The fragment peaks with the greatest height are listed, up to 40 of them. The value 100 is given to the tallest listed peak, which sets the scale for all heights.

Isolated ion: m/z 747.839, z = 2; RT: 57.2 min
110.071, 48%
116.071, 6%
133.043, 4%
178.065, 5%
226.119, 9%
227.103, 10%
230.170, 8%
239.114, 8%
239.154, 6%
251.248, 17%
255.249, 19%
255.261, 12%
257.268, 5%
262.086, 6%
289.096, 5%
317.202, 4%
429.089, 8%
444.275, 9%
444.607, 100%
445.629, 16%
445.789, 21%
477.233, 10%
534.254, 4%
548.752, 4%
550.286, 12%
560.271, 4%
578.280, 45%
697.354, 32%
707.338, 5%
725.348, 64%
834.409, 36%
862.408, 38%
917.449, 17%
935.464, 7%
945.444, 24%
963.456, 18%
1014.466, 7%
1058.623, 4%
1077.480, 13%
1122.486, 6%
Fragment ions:
  110.071 imm. H
  116.071 y1
  133.043 imm. C(cam)
  226.119 y2-H2O
  227.103 y2-NH3
  230.170 intact tag
  239.114 internal-HT
  262.086 internal-C[+57.0215]T
  289.096 internal-C[+57.0215]Q
  317.202 b1
  477.233 b2
  550.286 a3
  560.271 b3-H2O
  578.280 b3
  697.354 a4
  707.338 b4-H2O
  725.348 b4
  834.409 a5
  862.408 b5
  935.464 a6
  945.444 b6-H2O
  963.456 b6
Rank 1: [+229.1629]-SC[+57.0215]TFHTC[+57.0215]QQP (prob. 99%)
PTMs: a TMT 6/10/11-plex tag on the N-terminus, carbamidomethylation on C2 and carbamidomethylation on C7 | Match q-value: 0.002 | Precursor neutral mass: 1493.663 Da | Order taken from the database: C7-Q9

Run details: The biological source of the sample is Cyprinodon variegatus. The peptides come from proteins digested with trypsin. Measurements were performed with LTQ Orbitrap Elite as the instrument.